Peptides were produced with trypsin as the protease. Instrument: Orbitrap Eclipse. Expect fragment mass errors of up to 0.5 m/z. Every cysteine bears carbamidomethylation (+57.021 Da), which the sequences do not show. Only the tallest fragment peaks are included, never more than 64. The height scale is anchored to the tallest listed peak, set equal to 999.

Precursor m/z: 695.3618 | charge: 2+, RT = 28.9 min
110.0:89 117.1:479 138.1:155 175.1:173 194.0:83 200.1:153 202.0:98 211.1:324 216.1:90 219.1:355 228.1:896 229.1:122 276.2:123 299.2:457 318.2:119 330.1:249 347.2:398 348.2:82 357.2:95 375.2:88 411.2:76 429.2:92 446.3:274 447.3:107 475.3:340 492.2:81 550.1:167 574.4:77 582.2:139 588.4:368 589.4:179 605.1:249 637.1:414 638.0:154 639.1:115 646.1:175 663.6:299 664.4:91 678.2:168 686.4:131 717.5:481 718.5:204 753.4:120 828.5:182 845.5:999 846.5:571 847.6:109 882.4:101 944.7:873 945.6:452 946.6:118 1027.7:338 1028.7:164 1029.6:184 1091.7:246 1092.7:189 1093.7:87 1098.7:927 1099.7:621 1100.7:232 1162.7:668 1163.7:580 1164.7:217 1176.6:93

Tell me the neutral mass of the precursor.
1388.709 Da = 2 × (m/z − 1.00728).

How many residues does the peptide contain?
Residues: 12.

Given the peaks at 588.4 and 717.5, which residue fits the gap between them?
The gap amounts to 129.1; the matching residue is glutamate (E) at residue mass 129.0.

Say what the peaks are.
175.1 (y1); 200.1 (a2); 211.1 (b2-17); 228.1 (b2); 276.2 (y2); 299.2 (b3); 347.2 (y3); 429.2 (b4-17); 446.3 (b4); 447.3 (b4+i); 475.3 (y4); 588.4 (y5); 589.4 (y5+i); 646.1 (y11^2); 686.4 (parent-18^2); 717.5 (y6); 718.5 (y6+i); 828.5 (y7-17); 845.5 (y7); 846.5 (y7+i); 944.7 (y8); 945.6 (y8+i); 1091.7 (y9); 1092.7 (y9+i); 1162.7 (y10); 1163.7 (y10+i)

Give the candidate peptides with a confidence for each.
1. VQAM[Oxidation]VQELQATR (high)